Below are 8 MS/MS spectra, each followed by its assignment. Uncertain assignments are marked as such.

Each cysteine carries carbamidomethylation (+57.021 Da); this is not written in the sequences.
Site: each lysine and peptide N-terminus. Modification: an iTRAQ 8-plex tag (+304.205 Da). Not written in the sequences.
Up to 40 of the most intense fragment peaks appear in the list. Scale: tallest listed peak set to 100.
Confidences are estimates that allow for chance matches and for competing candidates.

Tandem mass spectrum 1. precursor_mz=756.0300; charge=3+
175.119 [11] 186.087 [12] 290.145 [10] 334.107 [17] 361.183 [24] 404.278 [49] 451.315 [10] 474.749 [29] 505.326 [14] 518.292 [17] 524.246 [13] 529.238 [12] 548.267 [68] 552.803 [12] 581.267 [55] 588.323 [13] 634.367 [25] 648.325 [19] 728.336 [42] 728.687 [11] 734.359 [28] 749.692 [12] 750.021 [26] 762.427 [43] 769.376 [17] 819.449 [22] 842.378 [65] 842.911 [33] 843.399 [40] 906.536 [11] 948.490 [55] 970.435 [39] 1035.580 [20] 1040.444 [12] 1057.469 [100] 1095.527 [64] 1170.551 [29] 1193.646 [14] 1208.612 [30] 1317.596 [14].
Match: VTEQGEM(ox)ISQNFGYADR selected as M+1
Posterior probability: 99%
Other candidates: nothing close
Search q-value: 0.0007
Interpreted peaks:
175.119 [11][y1] 186.087 [12][QG internal] 290.145 [10][y2] 334.107 [17][GEM(ox) internal] 361.183 [24][y3] 404.278 [49][b1] 451.315 [10][?] 474.749 [29][?] 505.326 [14][b2] 518.292 [17][?] 524.246 [13][y4] 529.238 [12][y9++] 548.267 [68][?] 552.803 [12][?] 581.267 [55][y5] 588.323 [13][?] 634.367 [25][b3] 648.325 [19][?] 728.336 [42][y6] 728.687 [11][?] 734.359 [28][prec-CH4SO+++] 749.692 [12][prec-H2O+++] 750.021 [26][prec-NH3+++] 762.427 [43][b4] 769.376 [17][?] 819.449 [22][b5] 842.378 [65][y7] 842.911 [33][?] 843.399 [40][?] 906.536 [11][?] 948.490 [55][b6] 970.435 [39][y8] 1035.580 [20][?] 1040.444 [12][y9-NH3] 1057.469 [100][y9] 1095.527 [64][b7] 1170.551 [29][y10] 1193.646 [14][?] 1208.612 [30][b8] 1317.596 [14][y11].

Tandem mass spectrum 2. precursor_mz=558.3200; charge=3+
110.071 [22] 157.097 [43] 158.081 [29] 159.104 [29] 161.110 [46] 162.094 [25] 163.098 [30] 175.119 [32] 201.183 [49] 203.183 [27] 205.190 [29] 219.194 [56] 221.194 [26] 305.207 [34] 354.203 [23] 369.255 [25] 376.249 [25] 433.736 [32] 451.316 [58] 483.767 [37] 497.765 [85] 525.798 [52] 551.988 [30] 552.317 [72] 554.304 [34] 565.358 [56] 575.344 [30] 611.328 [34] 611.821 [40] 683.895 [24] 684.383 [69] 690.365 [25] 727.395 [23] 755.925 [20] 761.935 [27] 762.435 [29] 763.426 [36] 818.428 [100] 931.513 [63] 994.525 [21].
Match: RFEEQLNK selected as M+1
Posterior probability: 85%
Other candidates: RFEEQLN(deam)K [5%]
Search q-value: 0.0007
Interpreted peaks (best match):
110.071 [22][?] 157.097 [43][?] 158.081 [29][?] 159.104 [29][?] 161.110 [46][?] 162.094 [25][?] 163.098 [30][?] 175.119 [32][?] 201.183 [49][?] 203.183 [27][?] 205.190 [29][?] 219.194 [56][?] 221.194 [26][?] 305.207 [34][?] 354.203 [23][?] 369.255 [25][?] 376.249 [25][?] 433.736 [32][b4++] 451.316 [58][y1] 483.767 [37][?] 497.765 [85][b5++] 525.798 [52][?] 551.988 [30][prec-H2O+++] 552.317 [72][prec-NH3+++] 554.304 [34][b6++] 565.358 [56][y2] 575.344 [30][?] 611.328 [34][b7++] 611.821 [40][?] 683.895 [24][?] 684.383 [69][?] 690.365 [25][?] 727.395 [23][?] 755.925 [20][?] 761.935 [27][?] 762.435 [29][?] 763.426 [36][?] 818.428 [100][?] 931.513 [63][?] 994.525 [21][b5].

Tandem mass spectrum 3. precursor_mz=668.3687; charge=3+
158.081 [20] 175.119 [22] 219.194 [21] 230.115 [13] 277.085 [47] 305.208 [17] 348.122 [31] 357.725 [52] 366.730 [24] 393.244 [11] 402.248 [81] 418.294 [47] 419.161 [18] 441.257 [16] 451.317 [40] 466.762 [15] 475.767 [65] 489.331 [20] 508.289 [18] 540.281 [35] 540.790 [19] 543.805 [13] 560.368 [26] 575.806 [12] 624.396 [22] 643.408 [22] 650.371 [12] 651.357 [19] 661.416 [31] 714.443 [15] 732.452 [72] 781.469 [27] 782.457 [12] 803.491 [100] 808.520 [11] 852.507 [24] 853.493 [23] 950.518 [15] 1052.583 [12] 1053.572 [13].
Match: IAATAAM(ox)EAALQ(-nh3)VIGNR
Posterior probability: 50%
Other candidates: IAATAAM(ox)EAALQVIGN(-nh3)R [20%]
Interpreted peaks (best match):
158.081 [20][?] 175.119 [22][y1] 219.194 [21][?] 230.115 [13][?] 277.085 [47][?] 305.208 [17][?] 348.122 [31][AM(ox)E internal] 357.725 [52][?] 366.730 [24][?] 393.244 [11][?] 402.248 [81][?] 418.294 [47][b1] 419.161 [18][AAM(ox)E internal] 441.257 [16][y4-H2O] 451.317 [40][?] 466.762 [15][?] 475.767 [65][?] 489.331 [20][b2] 508.289 [18][?] 540.281 [35][?] 540.790 [19][?] 543.805 [13][?] 560.368 [26][b3] 575.806 [12][?] 624.396 [22][?] 643.408 [22][b4-H2O] 650.371 [12][?] 651.357 [19][?] 661.416 [31][b4] 714.443 [15][b5-H2O] 732.452 [72][b5] 781.469 [27][?] 782.457 [12][y7] 803.491 [100][b6] 808.520 [11][?] 852.507 [24][?] 853.493 [23][y8] 950.518 [15][b7] 1052.583 [12][?] 1053.572 [13][y10].

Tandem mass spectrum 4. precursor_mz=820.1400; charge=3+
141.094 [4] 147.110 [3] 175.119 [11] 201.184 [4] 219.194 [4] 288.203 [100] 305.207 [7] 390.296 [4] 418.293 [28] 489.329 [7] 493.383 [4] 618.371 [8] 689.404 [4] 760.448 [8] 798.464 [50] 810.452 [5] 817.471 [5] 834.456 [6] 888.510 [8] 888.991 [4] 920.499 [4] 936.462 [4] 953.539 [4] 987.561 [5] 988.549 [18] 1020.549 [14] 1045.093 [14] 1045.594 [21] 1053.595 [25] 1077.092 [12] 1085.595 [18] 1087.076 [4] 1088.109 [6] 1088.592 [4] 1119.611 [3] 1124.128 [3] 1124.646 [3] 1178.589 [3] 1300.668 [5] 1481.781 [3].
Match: IAEAAGAVAVM(ox)ALERIPADIR selected as M+1
Posterior probability: 95%
Other candidates: nothing close
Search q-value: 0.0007
Interpreted peaks:
141.094 [4][?] 147.110 [3][?] 175.119 [11][y1] 201.184 [4][?] 219.194 [4][?] 288.203 [100][y2] 305.207 [7][?] 390.296 [4][a1] 418.293 [28][b1] 489.329 [7][b2] 493.383 [4][?] 618.371 [8][b3] 689.404 [4][b4] 760.448 [8][b5] 798.464 [50][prec-CH4SO+++] 810.452 [5][?] 817.471 [5][b6] 834.456 [6][?] 888.510 [8][b7] 888.991 [4][?] 920.499 [4][y18++] 936.462 [4][?] 953.539 [4][?] 987.561 [5][b8] 988.549 [18][y20-CH4SO++] 1020.549 [14][y20++] 1045.093 [14][?] 1045.594 [21][?] 1053.595 [25][?] 1077.092 [12][b19-NH3++] 1085.595 [18][b19++] 1087.076 [4][?] 1088.109 [6][?] 1088.592 [4][?] 1119.611 [3][?] 1124.128 [3][?] 1124.646 [3][?] 1178.589 [3][?] 1300.668 [5][?] 1481.781 [3][?].

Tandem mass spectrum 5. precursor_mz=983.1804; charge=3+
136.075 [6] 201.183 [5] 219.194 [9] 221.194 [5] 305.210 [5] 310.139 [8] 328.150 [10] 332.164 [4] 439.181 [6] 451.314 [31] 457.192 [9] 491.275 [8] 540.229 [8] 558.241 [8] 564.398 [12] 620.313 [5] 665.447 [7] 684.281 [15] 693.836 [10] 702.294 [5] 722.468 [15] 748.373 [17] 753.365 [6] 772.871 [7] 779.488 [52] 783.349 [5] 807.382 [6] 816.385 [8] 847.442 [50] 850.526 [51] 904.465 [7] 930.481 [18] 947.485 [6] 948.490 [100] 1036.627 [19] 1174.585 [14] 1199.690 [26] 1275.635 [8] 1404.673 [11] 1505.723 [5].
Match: ADEGAVTPETETGSVYSVAGGTIK
Posterior probability: 99%
Other candidates: nothing close
Precursor error: -3.0 ppm
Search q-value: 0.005
Interpreted peaks:
136.075 [6][Y immonium] 201.183 [5][?] 219.194 [9][?] 221.194 [5][?] 305.210 [5][tag ion] 310.139 [8][TPE-H2O internal] 328.150 [10][TPE internal] 332.164 [4][?] 439.181 [6][?] 451.314 [31][y1] 457.192 [9][PETE internal] 491.275 [8][b2] 540.229 [8][?] 558.241 [8][PETET internal] 564.398 [12][y2] 620.313 [5][b3] 665.447 [7][y3] 684.281 [15][?] 693.836 [10][?] 702.294 [5][?] 722.468 [15][y4] 748.373 [17][b5] 753.365 [6][?] 772.871 [7][?] 779.488 [52][y5] 783.349 [5][?] 807.382 [6][?] 816.385 [8][?] 847.442 [50][b6] 850.526 [51][y6] 904.465 [7][?] 930.481 [18][b7-H2O] 947.485 [6][?] 948.490 [100][b7] 1036.627 [19][y8] 1174.585 [14][b9] 1199.690 [26][y9] 1275.635 [8][b10] 1404.673 [11][b11] 1505.723 [5][b12].

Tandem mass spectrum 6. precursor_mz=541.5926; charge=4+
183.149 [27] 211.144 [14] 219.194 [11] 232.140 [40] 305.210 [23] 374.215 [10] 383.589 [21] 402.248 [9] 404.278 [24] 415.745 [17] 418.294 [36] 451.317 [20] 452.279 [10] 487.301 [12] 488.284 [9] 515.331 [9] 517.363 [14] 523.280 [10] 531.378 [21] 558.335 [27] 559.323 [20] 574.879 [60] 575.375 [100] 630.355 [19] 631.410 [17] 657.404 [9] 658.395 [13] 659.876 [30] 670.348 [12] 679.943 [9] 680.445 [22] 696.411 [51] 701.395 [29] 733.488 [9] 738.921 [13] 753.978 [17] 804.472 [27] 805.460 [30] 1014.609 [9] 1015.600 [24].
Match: LIAN(deam)KPIFVALAQR
Posterior probability: 90%
Other candidates: nothing close
Precursor error: +0.6 ppm
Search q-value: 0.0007
Interpreted peaks:
183.149 [27][?] 211.144 [14][?] 219.194 [11][?] 232.140 [40][?] 305.210 [23][tag ion] 374.215 [10][y3] 383.589 [21][?] 402.248 [9][?] 404.278 [24][?] 415.745 [17][?] 418.294 [36][b1] 451.317 [20][?] 452.279 [10][?] 487.301 [12][y4] 488.284 [9][?] 515.331 [9][?] 517.363 [14][?] 523.280 [10][?] 531.378 [21][b2] 558.335 [27][y5] 559.323 [20][?] 574.879 [60][?] 575.375 [100][b5++] 630.355 [19][?] 631.410 [17][?] 657.404 [9][y6] 658.395 [13][?] 659.876 [30][?] 670.348 [12][?] 679.943 [9][?] 680.445 [22][b7++] 696.411 [51][?] 701.395 [29][?] 733.488 [9][?] 738.921 [13][?] 753.978 [17][b8++] 804.472 [27][y7] 805.460 [30][?] 1014.609 [9][y9] 1015.600 [24][?].

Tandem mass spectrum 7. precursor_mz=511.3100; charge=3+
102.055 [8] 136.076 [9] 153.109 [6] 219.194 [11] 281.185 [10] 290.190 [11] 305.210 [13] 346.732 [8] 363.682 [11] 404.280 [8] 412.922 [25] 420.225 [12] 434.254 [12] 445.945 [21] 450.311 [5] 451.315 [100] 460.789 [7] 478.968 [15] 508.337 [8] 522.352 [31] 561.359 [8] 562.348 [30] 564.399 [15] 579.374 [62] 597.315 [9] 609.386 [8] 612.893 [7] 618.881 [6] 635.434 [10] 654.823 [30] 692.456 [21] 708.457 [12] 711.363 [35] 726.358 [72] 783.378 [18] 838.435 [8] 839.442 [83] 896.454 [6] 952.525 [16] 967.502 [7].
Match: EYELLQK selected as M+1
Posterior probability: 99%
Other candidates: nothing close
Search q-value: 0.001
Interpreted peaks:
102.055 [8][E immonium] 136.076 [9][Y immonium] 153.109 [6][?] 219.194 [11][?] 281.185 [10][?] 290.190 [11][y2++] 305.210 [13][tag ion] 346.732 [8][y3++] 363.682 [11][?] 404.280 [8][?] 412.922 [25][?] 420.225 [12][?] 434.254 [12][b1] 445.945 [21][?] 450.311 [5][?] 451.315 [100][y1] 460.789 [7][?] 478.968 [15][?] 508.337 [8][?] 522.352 [31][?] 561.359 [8][y2-H2O] 562.348 [30][y2-NH3] 564.399 [15][?] 579.374 [62][y2] 597.315 [9][b2] 609.386 [8][?] 612.893 [7][?] 618.881 [6][?] 635.434 [10][?] 654.823 [30][?] 692.456 [21][y3] 708.457 [12][?] 711.363 [35][?] 726.358 [72][b3] 783.378 [18][?] 838.435 [8][?] 839.442 [83][b4] 896.454 [6][?] 952.525 [16][b5] 967.502 [7][?].

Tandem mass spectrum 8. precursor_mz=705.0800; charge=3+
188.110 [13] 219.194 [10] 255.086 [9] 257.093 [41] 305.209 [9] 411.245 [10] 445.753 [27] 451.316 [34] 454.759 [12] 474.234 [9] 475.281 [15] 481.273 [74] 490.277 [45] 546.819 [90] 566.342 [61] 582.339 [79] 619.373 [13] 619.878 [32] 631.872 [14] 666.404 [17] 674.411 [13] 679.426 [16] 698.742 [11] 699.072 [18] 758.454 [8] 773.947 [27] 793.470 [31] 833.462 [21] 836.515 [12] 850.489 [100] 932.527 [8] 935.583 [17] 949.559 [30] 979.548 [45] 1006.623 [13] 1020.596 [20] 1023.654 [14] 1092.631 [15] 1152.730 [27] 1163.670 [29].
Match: VQAAFSALAVGNLDK selected as M+1
Posterior probability: 99%
Other candidates: nothing close
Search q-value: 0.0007
Interpreted peaks:
188.110 [13][?] 219.194 [10][?] 255.086 [9][?] 257.093 [41][?] 305.209 [9][tag ion] 411.245 [10][?] 445.753 [27][?] 451.316 [34][y1] 454.759 [12][?] 474.234 [9][?] 475.281 [15][y6++] 481.273 [74][?] 490.277 [45][?] 546.819 [90][?] 566.342 [61][y2] 582.339 [79][?] 619.373 [13][?] 619.878 [32][?] 631.872 [14][?] 666.404 [17][?] 674.411 [13][b4] 679.426 [16][y3] 698.742 [11][prec-H2O+++] 699.072 [18][prec-NH3+++] 758.454 [8][?] 773.947 [27][?] 793.470 [31][y4] 833.462 [21][y5-NH3] 836.515 [12][?] 850.489 [100][y5] 932.527 [8][y6-NH3] 935.583 [17][?] 949.559 [30][y6] 979.548 [45][b7] 1006.623 [13][?] 1020.596 [20][y7] 1023.654 [14][?] 1092.631 [15][b8] 1152.730 [27][?] 1163.670 [29][b9].

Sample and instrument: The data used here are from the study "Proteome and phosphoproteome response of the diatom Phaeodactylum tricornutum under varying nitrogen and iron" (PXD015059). Sample species: Phaeodactylum tricornutum. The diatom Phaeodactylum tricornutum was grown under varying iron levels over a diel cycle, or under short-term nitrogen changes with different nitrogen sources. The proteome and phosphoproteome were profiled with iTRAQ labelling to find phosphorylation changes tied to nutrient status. The digestion used trypsin. The instrument used was LTQ Orbitrap Velos.